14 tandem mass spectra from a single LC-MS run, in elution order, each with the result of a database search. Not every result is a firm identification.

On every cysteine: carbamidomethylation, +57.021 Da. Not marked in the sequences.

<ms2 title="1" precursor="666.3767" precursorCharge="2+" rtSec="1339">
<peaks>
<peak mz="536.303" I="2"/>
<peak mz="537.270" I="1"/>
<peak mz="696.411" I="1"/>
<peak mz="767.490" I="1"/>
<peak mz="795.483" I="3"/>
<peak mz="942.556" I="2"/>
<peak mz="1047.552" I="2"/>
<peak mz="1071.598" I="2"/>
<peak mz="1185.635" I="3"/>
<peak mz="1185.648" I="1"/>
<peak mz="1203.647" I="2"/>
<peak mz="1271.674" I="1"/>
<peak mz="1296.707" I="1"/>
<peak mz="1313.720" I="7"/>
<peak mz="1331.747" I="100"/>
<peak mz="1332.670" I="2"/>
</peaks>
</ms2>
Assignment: KRPTVNVFENK [90%]
Share of listed intensity explained: 91% | Cleavages seen: 7 of 10 | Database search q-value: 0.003 | Neutral mass: 1330.739 Da | Order not fixed by the main ion series: P3-N6
Peaks accounted for: b9^2+ at 536.303, y4 at 537.270, b6 at 696.411, a7 at 767.490, b7 at 795.483, b8 at 942.556, y9 at 1047.552, b9 at 1071.598, b10 at 1185.635, y10 at 1203.647, precursor at 1331.747

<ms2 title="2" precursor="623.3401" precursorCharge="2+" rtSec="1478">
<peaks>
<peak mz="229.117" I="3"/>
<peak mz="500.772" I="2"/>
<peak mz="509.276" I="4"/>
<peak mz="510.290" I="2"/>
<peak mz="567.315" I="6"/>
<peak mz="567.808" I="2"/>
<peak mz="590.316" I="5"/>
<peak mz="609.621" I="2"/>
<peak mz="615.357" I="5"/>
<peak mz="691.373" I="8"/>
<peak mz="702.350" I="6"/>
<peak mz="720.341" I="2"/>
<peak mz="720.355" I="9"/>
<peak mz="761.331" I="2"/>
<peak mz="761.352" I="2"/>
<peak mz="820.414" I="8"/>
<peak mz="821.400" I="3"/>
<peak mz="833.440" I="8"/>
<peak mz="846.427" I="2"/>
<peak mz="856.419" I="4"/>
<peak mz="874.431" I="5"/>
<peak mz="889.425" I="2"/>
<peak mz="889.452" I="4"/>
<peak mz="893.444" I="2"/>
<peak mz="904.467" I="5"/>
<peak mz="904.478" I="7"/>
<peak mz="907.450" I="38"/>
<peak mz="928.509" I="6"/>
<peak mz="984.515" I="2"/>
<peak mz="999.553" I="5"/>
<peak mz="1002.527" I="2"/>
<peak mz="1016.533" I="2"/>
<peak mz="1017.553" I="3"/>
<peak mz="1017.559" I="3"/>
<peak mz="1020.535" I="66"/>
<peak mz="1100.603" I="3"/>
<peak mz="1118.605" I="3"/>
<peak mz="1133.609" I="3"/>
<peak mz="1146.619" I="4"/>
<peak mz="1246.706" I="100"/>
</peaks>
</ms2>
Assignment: VEIALEN[Deamidated]KNSK [50%]; alternatively VEIALENKN[Deamidated]SK [25%]
These differ only in where the modification sits.
Neutral mass: 1244.666 Da
Peaks accounted for (best match): b2 at 229.117, y9-17^2+ at 500.772, y6-18 at 702.350, y6 at 720.355, y7 at 833.440, y8 at 904.478, y9-18 at 999.553, y9 at 1017.559, y10 at 1146.619

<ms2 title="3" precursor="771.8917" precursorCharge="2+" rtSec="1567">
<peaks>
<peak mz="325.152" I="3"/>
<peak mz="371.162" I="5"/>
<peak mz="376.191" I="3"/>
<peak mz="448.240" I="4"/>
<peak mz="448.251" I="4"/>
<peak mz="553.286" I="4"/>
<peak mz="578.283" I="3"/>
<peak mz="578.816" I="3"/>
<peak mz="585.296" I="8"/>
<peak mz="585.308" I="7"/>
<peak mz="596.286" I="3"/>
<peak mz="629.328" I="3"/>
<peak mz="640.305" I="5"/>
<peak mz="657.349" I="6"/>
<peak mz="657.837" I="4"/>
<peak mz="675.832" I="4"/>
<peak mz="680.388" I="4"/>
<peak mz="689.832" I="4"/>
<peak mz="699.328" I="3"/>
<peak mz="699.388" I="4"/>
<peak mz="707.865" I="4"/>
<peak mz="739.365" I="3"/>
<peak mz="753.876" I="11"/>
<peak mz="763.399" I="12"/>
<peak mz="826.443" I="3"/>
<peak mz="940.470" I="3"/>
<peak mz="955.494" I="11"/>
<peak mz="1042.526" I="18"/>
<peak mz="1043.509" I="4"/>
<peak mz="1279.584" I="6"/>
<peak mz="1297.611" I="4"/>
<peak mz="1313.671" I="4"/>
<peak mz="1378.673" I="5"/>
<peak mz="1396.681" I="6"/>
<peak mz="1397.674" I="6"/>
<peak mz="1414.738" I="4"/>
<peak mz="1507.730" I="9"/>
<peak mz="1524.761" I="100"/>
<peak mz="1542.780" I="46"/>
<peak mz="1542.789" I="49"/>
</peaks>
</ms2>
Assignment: QTGTISQ[Deamidated]QLHSDVK [95%]
Share of listed intensity explained: 44% | Cleavages seen: 9 of 13 | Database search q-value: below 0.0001 | From protein: Lipoprotein (D1632_13195, A0A3M7L8L6) | Neutral mass: 1541.769 Da | Order not fixed by the main ion series: G3-I5, Q8-L9, S11-D12
Peaks accounted for: b4-17 at 371.162, y4 at 448.240, y5 at 585.296, b12-18^2+ at 640.305, y12^2+ at 657.349, y6-18 at 680.388, b13-18^2+ at 689.832, b7-18 at 699.328, y13^2+ at 707.865, precursor-17^2+ at 763.399, y7 at 826.443, b9-18 at 940.470, y8 at 955.494, y9 at 1042.526, b12-18 at 1279.584, b12 at 1297.611, y12 at 1313.671, b13-18 at 1378.673, b13 at 1396.681, y13-17 at 1397.674, y13 at 1414.738, precursor at 1542.789

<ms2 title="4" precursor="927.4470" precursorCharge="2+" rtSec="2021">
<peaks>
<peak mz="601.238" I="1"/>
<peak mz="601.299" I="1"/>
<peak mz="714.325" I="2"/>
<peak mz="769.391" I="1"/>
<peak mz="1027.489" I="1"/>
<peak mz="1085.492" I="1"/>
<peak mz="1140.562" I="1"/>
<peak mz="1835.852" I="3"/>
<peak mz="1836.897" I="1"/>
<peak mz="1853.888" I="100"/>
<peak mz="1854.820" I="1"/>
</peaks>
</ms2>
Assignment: HQ[Deamidated]GYNILSGNPAYQYK [60%]; alternatively HQGYN[Deamidated]ILSGNPAYQYK [25%]
These differ only in where the modification sits.
From protein: RHS repeat-associated core domain-containing protein (D1632_15395, A0A3M7L9P9) | Neutral mass: 1852.879 Da
Peaks accounted for (best match): b5 at 601.238, y4 at 601.299, b6 at 714.325, y6 at 769.391, y9 at 1027.489, b10 at 1085.492, y10 at 1140.562, precursor at 1853.888

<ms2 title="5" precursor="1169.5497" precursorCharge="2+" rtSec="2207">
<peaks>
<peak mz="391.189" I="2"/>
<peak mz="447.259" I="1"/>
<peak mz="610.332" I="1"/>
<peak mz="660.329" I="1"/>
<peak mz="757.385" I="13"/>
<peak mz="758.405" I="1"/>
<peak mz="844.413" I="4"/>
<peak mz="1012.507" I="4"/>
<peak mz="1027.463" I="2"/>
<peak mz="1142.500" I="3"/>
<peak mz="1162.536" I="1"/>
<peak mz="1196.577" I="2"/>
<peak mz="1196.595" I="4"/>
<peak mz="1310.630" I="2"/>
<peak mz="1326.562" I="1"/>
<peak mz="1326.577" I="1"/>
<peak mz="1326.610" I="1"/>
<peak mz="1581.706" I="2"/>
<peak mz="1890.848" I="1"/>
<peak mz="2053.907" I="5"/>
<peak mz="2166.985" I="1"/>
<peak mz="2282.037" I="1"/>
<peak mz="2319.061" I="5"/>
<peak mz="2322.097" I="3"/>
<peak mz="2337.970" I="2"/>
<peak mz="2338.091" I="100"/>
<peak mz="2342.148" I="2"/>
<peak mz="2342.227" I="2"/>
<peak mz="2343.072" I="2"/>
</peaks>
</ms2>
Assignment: GILYYN[Deamidated]DSTNPSPASPPTASER [25%]; alternatively GILYYNDSTNPSPASPPTASER at M+1 [20%]
Neutral mass: 2337.085 Da
Peaks accounted for (best match): y3 at 391.189, b4 at 447.259, b5 at 610.332, y6 at 660.329, y7 at 757.385, y8 at 844.413, y10 at 1012.507, b10 at 1142.500, y12 at 1196.595, y13 at 1310.630, b12 at 1326.577, b15 at 1581.706, precursor at 2338.091

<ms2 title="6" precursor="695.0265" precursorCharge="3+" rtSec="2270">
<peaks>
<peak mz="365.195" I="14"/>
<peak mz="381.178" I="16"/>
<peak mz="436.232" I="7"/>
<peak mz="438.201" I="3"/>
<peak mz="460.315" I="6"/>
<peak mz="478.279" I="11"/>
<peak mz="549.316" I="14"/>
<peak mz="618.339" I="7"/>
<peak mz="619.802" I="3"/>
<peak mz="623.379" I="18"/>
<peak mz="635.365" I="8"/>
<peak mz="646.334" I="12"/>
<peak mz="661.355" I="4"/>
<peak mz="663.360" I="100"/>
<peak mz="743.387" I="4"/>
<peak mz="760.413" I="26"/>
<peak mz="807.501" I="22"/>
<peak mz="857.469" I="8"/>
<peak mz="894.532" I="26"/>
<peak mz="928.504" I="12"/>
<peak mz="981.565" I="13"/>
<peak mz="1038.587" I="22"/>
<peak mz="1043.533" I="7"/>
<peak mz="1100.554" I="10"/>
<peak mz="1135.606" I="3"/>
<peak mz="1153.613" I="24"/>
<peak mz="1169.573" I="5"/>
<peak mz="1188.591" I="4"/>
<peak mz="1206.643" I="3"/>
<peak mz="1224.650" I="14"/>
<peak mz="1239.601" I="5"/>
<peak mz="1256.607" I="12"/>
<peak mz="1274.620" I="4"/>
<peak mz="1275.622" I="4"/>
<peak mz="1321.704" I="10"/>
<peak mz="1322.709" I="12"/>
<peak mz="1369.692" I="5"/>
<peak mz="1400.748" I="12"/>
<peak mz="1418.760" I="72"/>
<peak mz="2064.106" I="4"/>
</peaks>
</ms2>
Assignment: VQHIAN[Deamidated]PPADGSSIAYTLVK at M+1 [90%]
Share of listed intensity explained: 59% | Cleavages seen: 13 of 19 | Neutral mass: 2082.058 Da (M+1 peak) | Order not fixed by the main ion series: V1-H3, I14-A15, T17-K20
Peaks accounted for: b3 at 365.195, AN[Deamidated]PP internal at 381.178, PPADG internal at 438.201, y4 at 460.315, b4 at 478.279, b5 at 549.316, y5 at 623.379, b6-18 at 646.334, y13^2+ at 661.355, b7-18 at 743.387, y7 at 807.501, y8 at 894.532, y9 at 981.565, y10 at 1038.587, y11-18 at 1135.606, y11 at 1153.613, y12-18 at 1206.643, y12 at 1224.650, y13 at 1321.704, y13 iso1 at 1322.709, y14-18 at 1400.748, y14 at 1418.760

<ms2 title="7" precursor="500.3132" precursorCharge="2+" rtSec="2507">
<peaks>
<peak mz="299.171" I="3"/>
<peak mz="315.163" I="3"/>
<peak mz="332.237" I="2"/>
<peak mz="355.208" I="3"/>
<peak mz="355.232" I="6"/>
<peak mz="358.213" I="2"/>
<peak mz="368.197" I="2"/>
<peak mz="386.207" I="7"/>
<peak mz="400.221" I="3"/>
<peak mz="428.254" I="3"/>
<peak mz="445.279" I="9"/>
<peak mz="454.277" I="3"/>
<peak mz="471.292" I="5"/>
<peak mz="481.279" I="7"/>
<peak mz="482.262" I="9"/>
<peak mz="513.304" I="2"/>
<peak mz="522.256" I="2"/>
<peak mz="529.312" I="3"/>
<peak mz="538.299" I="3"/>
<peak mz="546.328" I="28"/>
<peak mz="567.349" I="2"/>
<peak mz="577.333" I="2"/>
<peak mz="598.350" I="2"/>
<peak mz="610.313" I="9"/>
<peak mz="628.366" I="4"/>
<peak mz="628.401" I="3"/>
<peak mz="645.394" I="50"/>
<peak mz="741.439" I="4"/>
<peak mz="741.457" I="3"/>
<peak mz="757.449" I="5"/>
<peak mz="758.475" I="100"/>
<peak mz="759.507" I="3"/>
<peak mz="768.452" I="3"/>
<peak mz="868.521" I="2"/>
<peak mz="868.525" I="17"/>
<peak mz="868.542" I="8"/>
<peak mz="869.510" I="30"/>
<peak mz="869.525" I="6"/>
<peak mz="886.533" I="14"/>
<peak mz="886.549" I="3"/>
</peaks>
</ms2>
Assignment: LQLVTNALK [99%]
Share of listed intensity explained: 74% | Cleavages seen: 5 of 8 | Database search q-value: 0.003 | Neutral mass: 998.612 Da | Order not fixed by the main ion series: N6-K9
Peaks accounted for: NAL internal at 299.171, VTN internal at 315.163, b3 at 355.232, TNAL internal at 400.221, y4-17 at 428.254, y4 at 445.279, y5 at 546.328, y6-17 at 628.366, y6 at 645.394, y7-17 at 741.457, y7 at 758.475, y8-18 at 868.525, y8-17 at 869.510, y8-18 iso1 at 869.525, y8 at 886.533

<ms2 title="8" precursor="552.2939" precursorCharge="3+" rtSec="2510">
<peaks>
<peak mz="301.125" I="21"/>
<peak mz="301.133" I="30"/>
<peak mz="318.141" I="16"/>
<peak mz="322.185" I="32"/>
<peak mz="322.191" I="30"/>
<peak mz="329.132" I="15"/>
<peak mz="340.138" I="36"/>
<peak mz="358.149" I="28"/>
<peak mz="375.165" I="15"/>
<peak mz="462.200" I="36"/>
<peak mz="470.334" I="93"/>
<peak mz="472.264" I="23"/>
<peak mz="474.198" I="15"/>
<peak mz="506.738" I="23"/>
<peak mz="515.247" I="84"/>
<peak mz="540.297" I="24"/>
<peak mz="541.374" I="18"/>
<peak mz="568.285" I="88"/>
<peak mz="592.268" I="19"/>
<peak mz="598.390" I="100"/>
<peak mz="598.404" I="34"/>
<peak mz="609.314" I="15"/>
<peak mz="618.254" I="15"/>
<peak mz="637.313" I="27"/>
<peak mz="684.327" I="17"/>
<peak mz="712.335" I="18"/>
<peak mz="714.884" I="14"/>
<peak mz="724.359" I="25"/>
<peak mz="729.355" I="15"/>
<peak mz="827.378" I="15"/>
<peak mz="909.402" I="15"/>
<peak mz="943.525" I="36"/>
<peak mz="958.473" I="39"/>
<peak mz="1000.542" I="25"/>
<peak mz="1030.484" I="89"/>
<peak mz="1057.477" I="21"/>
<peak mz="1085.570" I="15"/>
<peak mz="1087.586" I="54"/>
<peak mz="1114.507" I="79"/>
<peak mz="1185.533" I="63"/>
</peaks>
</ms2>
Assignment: HYGPLSGDT[Dehydrated]FGAPIIK [80%]; alternatively HYGPLSGD[Dehydrated]TFGAPIIK [5%]
These differ only in where the modification sits.
From protein: Uncharacterized protein (D1632_03385, A0A3M7LFZ5) | Neutral mass: 1653.860 Da
Peaks accounted for (best match): b2 at 301.133, b3-18 at 340.138, b3 at 358.149, y4 at 470.334, y9^2+ at 472.264, a5 at 540.297, y5 at 541.374, b5 at 568.285, y6 at 598.390, b6-18 at 637.313, b7 at 712.335, b8 at 827.378, y9 at 943.525, y10 at 1000.542, b10 at 1057.477, y11 at 1087.586, b11 at 1114.507, b12 at 1185.533

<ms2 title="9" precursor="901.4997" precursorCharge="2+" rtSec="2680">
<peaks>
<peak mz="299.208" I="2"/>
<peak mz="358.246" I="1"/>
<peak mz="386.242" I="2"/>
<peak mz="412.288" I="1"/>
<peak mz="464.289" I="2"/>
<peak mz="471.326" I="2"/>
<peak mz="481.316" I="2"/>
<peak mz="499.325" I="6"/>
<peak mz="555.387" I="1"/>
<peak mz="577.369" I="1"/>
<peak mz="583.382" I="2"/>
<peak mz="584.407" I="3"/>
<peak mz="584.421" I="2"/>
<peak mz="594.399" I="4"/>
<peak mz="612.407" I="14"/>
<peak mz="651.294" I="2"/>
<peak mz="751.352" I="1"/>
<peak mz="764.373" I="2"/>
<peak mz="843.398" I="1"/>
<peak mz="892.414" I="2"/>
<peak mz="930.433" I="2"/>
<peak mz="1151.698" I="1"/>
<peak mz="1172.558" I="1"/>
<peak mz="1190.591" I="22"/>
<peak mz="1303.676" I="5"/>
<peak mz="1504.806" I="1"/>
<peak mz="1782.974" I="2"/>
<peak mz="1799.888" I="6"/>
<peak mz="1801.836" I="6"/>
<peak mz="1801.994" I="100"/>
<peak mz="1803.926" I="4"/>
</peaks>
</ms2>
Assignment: GKISILPSLQ[Deamidated]LSQDSSK [85%]
Share of listed intensity explained: 81% | Cleavages seen: 6 of 16 | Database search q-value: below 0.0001 | Neutral mass: 1800.985 Da | Order not fixed by the main ion series: G1-I3, P7-Q10, S12-K17
Peaks accounted for: b3 at 299.208, a4 at 358.246, b4 at 386.242, a5 at 471.326, b5-18 at 481.316, b5 at 499.325, b6-18 at 594.399, b6 at 612.407, y6 at 651.294, y7 at 764.373, b11 at 1151.698, y11 at 1190.591, y12 at 1303.676, precursor at 1801.994

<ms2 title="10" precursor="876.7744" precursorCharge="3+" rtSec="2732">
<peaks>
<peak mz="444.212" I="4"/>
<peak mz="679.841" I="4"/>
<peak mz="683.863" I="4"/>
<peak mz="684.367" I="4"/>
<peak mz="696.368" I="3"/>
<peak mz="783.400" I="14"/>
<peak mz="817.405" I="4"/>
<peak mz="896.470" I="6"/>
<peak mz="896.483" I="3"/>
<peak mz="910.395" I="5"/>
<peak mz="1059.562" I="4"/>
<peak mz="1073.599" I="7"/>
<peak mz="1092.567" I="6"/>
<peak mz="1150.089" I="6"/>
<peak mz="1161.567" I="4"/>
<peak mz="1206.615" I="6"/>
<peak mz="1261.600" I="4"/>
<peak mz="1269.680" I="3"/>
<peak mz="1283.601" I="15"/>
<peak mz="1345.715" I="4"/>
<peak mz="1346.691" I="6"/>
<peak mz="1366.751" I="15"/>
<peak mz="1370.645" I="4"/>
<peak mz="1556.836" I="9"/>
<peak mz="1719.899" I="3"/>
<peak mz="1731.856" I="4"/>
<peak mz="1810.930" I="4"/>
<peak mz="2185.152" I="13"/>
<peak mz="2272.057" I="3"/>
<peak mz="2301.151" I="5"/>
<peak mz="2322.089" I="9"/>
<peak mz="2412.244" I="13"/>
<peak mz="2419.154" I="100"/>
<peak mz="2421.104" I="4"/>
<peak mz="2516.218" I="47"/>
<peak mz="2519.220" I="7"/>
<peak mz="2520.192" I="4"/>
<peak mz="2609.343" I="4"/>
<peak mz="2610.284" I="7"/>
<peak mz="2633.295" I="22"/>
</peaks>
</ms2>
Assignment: SQLDPYIKSDNPPIYISTVTYGR at M+1 [90%]
Share of listed intensity explained: 27% | Cleavages seen: 10 of 22 | Neutral mass: 2627.301 Da (M+1 peak) | Order not fixed by the main ion series: S1-Q2, P5-I7, K8-N11, P13-I14, T18-R23
Peaks accounted for: b4 at 444.212, b12^2+ at 679.841, y12^2+ at 683.863, y12^2+ iso1 at 684.367, y6 at 696.368, y7 at 783.400, b7 at 817.405, y8 at 896.483, y9 at 1059.562, y19^2+ at 1092.567, y20^2+ at 1150.089, y21^2+ at 1206.615, b11 at 1261.600, y11 at 1269.680, y12 at 1366.751, b15 at 1731.856, y16 at 1810.930, y21 at 2412.244

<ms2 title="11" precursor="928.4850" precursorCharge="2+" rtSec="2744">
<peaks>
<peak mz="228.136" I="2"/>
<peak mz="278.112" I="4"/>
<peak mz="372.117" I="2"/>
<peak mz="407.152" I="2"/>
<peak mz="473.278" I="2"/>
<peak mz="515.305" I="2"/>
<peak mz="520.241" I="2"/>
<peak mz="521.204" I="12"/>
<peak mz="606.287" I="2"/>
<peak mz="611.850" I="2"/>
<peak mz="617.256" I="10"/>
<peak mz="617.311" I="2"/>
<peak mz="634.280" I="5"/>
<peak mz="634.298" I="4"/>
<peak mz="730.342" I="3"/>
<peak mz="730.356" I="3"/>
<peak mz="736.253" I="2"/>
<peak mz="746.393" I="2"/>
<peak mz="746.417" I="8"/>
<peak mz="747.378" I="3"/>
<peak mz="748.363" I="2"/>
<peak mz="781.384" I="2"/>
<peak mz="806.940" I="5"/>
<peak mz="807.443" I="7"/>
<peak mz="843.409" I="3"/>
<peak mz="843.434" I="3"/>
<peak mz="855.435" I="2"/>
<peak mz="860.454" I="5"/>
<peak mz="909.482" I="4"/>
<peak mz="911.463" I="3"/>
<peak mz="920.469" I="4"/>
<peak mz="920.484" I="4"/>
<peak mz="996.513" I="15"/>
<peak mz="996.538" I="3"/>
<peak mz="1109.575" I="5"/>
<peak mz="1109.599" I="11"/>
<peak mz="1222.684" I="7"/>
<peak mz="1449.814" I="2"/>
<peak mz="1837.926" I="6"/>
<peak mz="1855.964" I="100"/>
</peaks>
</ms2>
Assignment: N[Deamidated]QYNLLLSYTNDIRK [45%]; alternatively NQ[Deamidated]YNILLSYTNDIRK [40%]; alternatively N[Deamidated]QYNILLSYTNDIRK [10%]
Neutral mass: 1854.955 Da
Peaks accounted for (best match): b3 at 407.152, b4 at 521.204, a5 at 606.287, y10^2+ at 611.850, b5-17 at 617.256, b5 at 634.280, b6-17 at 730.342, y6 at 746.417, b6 at 747.378, y13^2+ at 806.940, y13^2+ iso1 at 807.443, b7-17 at 843.434, b14^2+ at 855.435, b7 at 860.454, y7 at 909.482, y8 at 996.513, y9 at 1109.599, y10 at 1222.684, y12 at 1449.814, precursor at 1855.964

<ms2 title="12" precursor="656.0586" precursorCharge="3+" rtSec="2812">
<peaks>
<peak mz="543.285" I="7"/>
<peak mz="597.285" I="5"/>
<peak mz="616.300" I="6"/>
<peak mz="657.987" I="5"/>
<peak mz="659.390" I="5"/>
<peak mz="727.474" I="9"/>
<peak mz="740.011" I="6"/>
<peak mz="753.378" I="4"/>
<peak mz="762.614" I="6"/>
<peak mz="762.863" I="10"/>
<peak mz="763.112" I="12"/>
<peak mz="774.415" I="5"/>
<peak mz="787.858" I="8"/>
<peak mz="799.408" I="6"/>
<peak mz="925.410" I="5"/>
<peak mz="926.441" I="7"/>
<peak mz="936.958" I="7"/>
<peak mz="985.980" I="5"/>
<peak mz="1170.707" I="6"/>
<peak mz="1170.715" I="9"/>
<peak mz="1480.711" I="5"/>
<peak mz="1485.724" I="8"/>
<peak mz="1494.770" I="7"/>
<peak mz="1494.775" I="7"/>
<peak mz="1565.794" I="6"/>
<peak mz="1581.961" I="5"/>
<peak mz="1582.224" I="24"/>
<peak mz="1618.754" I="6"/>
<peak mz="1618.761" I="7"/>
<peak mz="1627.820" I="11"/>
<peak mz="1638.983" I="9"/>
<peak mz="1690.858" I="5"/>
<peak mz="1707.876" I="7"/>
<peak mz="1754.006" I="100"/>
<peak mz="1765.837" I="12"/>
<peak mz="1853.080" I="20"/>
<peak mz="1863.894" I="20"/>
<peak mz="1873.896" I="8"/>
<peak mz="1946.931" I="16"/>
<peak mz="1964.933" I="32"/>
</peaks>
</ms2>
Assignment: IVN[Deamidated]GALNISIDKPSGIIIK [45%]
Neutral mass: 1965.154 Da
Peaks accounted for: y7 at 727.474, y11 at 1170.707, y15 at 1581.961, y16 at 1638.983, y17 at 1754.006, y18 at 1853.080

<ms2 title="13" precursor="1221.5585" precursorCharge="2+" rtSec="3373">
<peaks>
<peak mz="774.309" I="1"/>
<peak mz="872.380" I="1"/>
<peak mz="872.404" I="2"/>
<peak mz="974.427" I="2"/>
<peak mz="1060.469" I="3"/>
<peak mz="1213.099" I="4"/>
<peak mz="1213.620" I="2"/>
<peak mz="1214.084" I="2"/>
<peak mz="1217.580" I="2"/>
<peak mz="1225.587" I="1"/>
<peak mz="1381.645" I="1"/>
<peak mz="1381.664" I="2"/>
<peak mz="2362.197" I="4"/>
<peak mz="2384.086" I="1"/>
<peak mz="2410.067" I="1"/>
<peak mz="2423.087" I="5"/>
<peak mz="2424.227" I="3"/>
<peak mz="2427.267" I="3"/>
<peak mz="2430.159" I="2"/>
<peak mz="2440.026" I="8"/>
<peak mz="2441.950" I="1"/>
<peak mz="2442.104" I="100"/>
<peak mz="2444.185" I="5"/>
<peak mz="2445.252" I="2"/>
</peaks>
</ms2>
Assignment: AGGMGDQ[Deamidated]GVVTSPDAFSQFWNAAK [40%]; alternatively AGGMGDQGVVTSPDAFSQFWNAAK at M+1 [10%]
A deamidated peptide is hard to tell from a heavier isotope of the unmodified one.
Neutral mass: 2441.102 Da
Peaks accounted for (best match): b9 at 774.309, b11 at 974.427, y12 at 1381.645, precursor at 2442.104

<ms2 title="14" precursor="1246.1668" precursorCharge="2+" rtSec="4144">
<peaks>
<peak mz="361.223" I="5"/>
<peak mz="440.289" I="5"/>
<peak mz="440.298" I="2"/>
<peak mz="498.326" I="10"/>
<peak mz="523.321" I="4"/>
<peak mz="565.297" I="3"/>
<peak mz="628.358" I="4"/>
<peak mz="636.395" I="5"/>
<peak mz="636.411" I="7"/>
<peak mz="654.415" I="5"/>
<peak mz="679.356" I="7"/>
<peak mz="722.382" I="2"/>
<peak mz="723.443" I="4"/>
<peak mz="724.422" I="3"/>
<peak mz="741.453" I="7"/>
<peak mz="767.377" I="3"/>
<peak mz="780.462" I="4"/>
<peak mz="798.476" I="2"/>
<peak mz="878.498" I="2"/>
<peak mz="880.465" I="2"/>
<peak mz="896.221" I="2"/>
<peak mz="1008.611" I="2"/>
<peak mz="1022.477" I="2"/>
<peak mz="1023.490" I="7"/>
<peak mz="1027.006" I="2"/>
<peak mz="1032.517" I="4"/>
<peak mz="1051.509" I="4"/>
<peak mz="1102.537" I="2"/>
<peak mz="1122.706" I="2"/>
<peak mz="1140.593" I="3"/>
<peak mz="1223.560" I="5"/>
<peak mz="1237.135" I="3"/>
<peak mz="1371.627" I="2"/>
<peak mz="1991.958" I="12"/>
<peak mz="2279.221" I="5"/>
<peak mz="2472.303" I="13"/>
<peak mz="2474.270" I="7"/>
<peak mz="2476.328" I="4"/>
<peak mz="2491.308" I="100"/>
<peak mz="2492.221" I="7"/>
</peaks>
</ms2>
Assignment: NVLLTLSGPLLFN[Deamidated]GGDLSNGFSVR [20%]; alternatively NVLLTLSGPLLFNGGDLSN[Deamidated]GFSVR [15%]
These differ only in where the modification sits.
Neutral mass: 2490.319 Da
Peaks accounted for (best match): y3 at 361.223, b4 at 440.289, b5-18 at 523.321, b6-18 at 636.411, b6 at 654.415, y6 at 679.356, b7-18 at 723.443, b7-17 at 724.422, b7 at 741.453, b8-18 at 780.462, b8 at 798.476, b9-17 at 878.498, b10 at 1008.611, y10 at 1051.509, y12 at 1223.560

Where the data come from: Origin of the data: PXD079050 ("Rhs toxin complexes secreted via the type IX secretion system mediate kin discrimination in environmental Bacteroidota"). Taxon: Chryseobacterium nematophagum. The study asks how Rhs toxin complexes (RtnA, RtnB, RtnC) of Chryseobacterium nematophagum are secreted and whether secretion depends on the type IX secretion system. Culture supernatant proteins (secretomes) from wild type and a T9SS mutant were compared by label-free proteomics, three replicates each. Conditions of this sample: material: culture supernatant (secreted proteins); genotype: wild type; time: overnight culture; extract: TCA precipitation. The proteins were cleaved with trypsin. Data were collected on timsTOF HT.